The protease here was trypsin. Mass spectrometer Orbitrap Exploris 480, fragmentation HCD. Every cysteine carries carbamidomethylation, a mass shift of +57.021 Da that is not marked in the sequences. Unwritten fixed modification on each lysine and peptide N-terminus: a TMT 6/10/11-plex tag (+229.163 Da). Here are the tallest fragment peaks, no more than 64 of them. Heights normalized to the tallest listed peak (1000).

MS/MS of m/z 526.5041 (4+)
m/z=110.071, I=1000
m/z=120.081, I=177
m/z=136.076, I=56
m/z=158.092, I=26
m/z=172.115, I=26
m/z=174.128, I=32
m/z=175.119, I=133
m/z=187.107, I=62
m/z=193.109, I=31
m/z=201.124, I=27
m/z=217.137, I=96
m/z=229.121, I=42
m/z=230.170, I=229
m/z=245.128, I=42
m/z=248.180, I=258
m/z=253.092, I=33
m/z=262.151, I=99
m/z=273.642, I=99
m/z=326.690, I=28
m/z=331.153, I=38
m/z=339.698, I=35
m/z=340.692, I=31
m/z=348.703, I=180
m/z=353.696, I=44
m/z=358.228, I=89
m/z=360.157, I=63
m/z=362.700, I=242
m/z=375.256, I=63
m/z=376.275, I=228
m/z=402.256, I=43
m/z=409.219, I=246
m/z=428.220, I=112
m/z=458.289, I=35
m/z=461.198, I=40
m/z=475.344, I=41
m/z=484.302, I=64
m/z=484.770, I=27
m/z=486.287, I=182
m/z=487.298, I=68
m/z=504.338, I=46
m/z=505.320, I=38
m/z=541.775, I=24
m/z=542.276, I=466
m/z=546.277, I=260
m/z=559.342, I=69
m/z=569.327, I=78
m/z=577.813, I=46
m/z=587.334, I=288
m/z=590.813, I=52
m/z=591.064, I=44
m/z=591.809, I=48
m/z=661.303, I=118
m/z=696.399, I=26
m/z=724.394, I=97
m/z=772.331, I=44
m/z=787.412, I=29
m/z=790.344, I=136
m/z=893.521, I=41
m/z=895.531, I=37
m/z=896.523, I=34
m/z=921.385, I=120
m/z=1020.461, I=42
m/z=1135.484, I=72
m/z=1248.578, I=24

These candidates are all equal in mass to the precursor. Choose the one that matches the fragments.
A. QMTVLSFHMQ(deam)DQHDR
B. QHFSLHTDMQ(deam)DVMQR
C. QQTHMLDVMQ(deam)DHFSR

C, which is QQTHMLDVMQ(deam)DHFSR.

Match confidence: near certain, 99%
Ions assigned: {"y1 +R": 175.12, "y2 +S": 262.15, "y3 +F": 409.22, "y4 +H": 546.28, "y4^2": 273.64, "y5 +D": 661.30, "y5^2": 331.15, "y6 +Q(deam)": 790.34, "y7 +M": 921.39, "y7^2": 461.20, "y8 +V": 1020.46, "y9 +D": 1135.48, "y10 +L": 1248.58, "b1 +Q": 358.23, "b2 +Q": 486.29, "b3 +T": 587.33, "b4 +H": 724.39, "b4^2": 362.70, "b5^2 +M": 428.22, "b7^2 +LD": 542.28, "b8^2 +V": 591.81, "y1-NH3": 158.09, "y6-H2O": 772.33, "b3-H2O": 569.33, "b4-H2O^2": 353.70, "a2": 458.29, "a3": 559.34, "a4": 696.40, "DH internal": 253.09, "MLD internal": 360.16, "Imm-H": 110.07, "Imm-F": 120.08, "intact tag": 230.17}